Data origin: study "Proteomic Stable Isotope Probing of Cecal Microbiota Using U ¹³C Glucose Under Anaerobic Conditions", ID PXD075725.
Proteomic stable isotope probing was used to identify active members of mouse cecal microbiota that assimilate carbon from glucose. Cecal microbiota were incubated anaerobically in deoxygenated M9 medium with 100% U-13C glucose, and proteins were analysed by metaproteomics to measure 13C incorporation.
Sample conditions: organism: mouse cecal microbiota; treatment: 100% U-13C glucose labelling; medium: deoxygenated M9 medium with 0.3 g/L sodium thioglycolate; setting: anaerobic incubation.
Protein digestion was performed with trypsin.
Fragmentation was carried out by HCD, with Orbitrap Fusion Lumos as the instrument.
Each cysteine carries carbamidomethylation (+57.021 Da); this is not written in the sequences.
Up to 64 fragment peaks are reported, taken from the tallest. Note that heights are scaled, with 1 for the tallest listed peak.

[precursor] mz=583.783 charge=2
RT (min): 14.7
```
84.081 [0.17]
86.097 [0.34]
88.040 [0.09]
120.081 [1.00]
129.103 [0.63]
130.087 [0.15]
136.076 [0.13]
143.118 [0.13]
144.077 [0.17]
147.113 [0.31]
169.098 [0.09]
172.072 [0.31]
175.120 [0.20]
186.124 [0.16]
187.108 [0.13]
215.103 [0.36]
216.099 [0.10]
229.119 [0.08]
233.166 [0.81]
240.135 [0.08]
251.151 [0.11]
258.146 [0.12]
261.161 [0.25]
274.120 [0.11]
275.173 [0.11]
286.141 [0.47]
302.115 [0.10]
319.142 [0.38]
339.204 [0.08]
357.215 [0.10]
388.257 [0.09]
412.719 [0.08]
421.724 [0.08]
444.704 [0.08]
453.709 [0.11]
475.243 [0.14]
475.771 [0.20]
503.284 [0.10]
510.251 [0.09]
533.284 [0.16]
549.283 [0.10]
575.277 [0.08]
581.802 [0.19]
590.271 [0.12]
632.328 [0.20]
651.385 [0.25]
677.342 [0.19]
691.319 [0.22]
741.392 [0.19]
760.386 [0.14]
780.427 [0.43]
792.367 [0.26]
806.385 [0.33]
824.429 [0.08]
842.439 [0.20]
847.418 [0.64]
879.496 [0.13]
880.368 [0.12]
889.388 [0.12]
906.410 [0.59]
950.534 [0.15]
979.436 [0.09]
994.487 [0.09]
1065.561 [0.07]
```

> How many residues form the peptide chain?
9 amino acid residues.

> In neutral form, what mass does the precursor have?
1165.551 Da, which is the difference m/z − 1.00728 multiplied by 2.

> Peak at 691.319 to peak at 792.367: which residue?
The spacing of 101.048 matches threonine (T), whose residue mass is 101.048.

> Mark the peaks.
  175.120 y1
  475.243 y3
  590.271 y4
  691.319 y5
  792.367 y6
  906.410 y7
  453.709 y7^2
  510.251 y8^2
  261.161 b2
  889.388 y7-NH3
  444.704 y7-H2O^2
  233.166 a2
  575.277 precursor-NH3^2
  86.097 L/I immonium
  88.040 D immonium
  120.081 F immonium
  136.076 Y immonium

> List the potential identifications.
#1 FLNTTDYHR, 0.99

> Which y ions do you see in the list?
y1, y3, y4, y5, y6, y7 and y8.

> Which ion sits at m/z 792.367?
Ion y6 is the peak at m/z 792.367: the last 6 residues (TTDYHR), charge 1+.

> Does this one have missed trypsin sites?
No.